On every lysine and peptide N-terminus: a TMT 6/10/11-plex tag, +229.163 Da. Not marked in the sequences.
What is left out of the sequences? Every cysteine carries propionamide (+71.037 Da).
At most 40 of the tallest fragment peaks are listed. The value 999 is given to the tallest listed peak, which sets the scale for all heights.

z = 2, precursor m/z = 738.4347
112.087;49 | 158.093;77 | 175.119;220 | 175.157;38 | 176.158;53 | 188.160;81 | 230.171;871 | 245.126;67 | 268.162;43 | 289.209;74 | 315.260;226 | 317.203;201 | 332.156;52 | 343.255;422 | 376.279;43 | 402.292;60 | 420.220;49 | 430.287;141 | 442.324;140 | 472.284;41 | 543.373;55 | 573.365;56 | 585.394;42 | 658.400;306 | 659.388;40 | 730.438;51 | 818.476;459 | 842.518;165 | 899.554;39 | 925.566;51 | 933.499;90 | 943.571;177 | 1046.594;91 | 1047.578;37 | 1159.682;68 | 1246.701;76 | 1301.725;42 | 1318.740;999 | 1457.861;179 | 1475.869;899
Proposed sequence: SLLDALTLASSR (0.99)
Precursor error: -0.6 ppm; Backbone bonds with an ion: 8 of 11; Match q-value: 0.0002; Protein match: ATP-sensitive inward rectifier potassium channel 11 (Kcnj11, Q61743); Location: 354-365; Taxon: Mus musculus; Order not shown by the fragments: A5-L6, A9-S11
Fragment matches:
112.087;49 = imm R-NH3 | 158.093;77 = y1-NH3 | 175.119;220 = y1 | 175.157;38 = n/a | 176.158;53 = n/a | 188.160;81 = n/a | 230.171;871 = cleaved tag | 245.126;67 = y2-NH3 | 268.162;43 = n/a | 289.209;74 = a1 | 315.260;226 = n/a | 317.203;201 = b1 | 332.156;52 = y3-NH3 | 343.255;422 = n/a | 376.279;43 = n/a | 402.292;60 = a2 | 420.220;49 = y4 | 430.287;141 = b2 | 442.324;140 = n/a | 472.284;41 = n/a | 543.373;55 = b3 | 573.365;56 = n/a | 585.394;42 = n/a | 658.400;306 = b4 | 659.388;40 = n/a | 730.438;51 = n/a | 818.476;459 = y8 | 842.518;165 = b6 | 899.554;39 = n/a | 925.566;51 = b7-H2O | 933.499;90 = y9 | 943.571;177 = b7 | 1046.594;91 = y10 | 1047.578;37 = n/a | 1159.682;68 = y11 | 1246.701;76 = n/a | 1301.725;42 = n/a | 1318.740;999 = n/a | 1457.861;179 = n/a | 1475.869;899 = p

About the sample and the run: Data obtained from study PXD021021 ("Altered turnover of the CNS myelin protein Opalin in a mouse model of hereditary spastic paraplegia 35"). Species sampled: Mus musculus. Recorded for this sample: material: brain myelin; mixed conditions: wild type and FA2H knockout at 6, 13 and 17 months. Protein cleavage by trypsin. Spectra from LTQ Orbitrap Velos. Multiply charged fragments may be listed at their singly charged m/z, since the data were charge-deconvoluted.